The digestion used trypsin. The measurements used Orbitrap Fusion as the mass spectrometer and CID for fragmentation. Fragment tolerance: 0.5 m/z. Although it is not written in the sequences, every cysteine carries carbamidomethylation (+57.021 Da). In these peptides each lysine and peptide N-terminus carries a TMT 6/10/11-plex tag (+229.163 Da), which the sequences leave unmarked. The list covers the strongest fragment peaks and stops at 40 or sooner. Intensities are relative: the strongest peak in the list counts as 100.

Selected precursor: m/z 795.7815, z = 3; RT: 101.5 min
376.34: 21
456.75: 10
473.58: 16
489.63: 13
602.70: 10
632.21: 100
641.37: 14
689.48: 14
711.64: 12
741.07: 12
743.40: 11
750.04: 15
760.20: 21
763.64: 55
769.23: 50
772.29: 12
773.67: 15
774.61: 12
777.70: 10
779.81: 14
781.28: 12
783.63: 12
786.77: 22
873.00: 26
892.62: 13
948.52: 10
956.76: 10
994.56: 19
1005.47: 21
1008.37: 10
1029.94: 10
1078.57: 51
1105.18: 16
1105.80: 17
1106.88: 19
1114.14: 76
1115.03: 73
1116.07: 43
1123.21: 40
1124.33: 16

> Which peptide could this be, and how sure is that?
1) PAGGEFGYDKDTSLLK [0.99]

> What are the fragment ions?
[(376.34, "y1+"), (602.70, "y3+"), (632.21, "y7++"), (641.37, "b5+"), (689.48, "y4+ or y8++"), (741.07, "b10++"), (873.00, "y11++"), (892.62, "b13++"), (994.56, "y14++"), (1005.47, "b15++"), (1008.37, "b8+"), (1029.94, "y15++")]

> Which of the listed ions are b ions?
b5, b8, b10, b13 and b15.

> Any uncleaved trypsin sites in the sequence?
Missed cleavage count: 1; located after K10.

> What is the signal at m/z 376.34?
Peak m/z 376.34 -> y1+: the last residue (K), charge 1+.